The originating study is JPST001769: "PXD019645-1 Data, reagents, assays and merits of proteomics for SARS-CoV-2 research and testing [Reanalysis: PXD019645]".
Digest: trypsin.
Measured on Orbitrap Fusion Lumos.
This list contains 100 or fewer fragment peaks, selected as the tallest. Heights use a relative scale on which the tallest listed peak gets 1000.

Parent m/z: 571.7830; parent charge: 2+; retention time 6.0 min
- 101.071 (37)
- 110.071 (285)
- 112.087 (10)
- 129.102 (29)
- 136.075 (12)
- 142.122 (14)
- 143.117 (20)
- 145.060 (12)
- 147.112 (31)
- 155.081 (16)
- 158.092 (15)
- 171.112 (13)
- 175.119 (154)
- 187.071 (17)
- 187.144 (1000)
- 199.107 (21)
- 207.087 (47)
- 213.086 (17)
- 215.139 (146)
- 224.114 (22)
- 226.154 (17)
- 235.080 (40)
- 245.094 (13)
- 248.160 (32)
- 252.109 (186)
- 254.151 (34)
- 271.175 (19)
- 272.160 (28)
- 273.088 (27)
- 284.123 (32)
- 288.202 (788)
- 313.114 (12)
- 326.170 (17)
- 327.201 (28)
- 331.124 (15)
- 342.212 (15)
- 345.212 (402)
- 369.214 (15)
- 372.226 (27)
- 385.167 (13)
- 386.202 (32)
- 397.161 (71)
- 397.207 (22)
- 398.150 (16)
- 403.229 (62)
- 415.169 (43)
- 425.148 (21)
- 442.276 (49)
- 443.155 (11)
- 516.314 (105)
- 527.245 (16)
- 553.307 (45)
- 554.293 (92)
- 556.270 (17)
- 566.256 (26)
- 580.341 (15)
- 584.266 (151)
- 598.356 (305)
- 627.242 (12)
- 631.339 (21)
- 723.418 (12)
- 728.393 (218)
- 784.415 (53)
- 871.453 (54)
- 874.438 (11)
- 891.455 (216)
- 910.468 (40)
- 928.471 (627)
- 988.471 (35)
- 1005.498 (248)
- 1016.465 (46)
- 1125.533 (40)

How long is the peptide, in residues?
Residues: 9.

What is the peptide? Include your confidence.
HNYPDLVER, probability 99%

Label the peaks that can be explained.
{"175.119": "y1+", "403.229": "y3+", "516.314": "y4+", "631.339": "y5+", "728.393": "y6+", "891.455": "y7+", "1005.498": "y8+", "252.109": "b2+", "415.169": "b3+", "158.092": "y1-NH3+", "386.202": "y3-NH3+", "988.471": "y8-NH3+", "235.080": "b2-NH3+", "397.161": "b3-H2O+", "224.114": "a2+", "326.170": "internal PDL", "110.071": "immonium H", "112.087": "immonium R-NH3", "136.075": "immonium Y"}